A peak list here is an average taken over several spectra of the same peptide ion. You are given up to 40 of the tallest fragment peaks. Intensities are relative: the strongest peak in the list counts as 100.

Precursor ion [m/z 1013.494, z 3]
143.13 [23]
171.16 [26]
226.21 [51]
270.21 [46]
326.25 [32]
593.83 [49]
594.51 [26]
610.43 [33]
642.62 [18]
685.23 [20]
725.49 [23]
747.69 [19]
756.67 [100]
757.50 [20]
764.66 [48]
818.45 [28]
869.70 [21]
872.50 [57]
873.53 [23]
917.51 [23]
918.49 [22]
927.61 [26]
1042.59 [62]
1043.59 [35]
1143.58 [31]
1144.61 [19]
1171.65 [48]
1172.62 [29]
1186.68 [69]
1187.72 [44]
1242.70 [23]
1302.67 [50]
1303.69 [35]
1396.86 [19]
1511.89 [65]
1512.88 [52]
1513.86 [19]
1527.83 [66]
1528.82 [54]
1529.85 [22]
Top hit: GLVVGLNHHSGDPIDPQMEGIFDNYSVK, probability 0.90
Molecular formula: C134H204N36O43S
Calculated mass: 3037.4604 Da
Annotated peaks:
143.13	a2
171.16	b2
270.21	b3
593.83	b12^2
610.43	y5
642.62	b13^2
725.49	y6
747.69	b15-H2O^2
756.67	b15^2
764.66	y13^2
872.50	y7
873.53	y7 M+1
927.61	b9
1042.59	y9
1043.59	y9 M+1
1171.65	y10
1172.62	y10 M+1
1186.68	b12
1187.72	b12 M+1
1302.67	y11
1303.69	y11 M+1
1396.86	b14
1511.89	b15
1512.88	b15 M+1
1527.83	y13
1528.82	y13 M+1

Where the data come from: The sample material stems from Zea mays. The spectra were recorded with HCD fragmentation. Expect fragment mass errors of up to 0.5 m/z.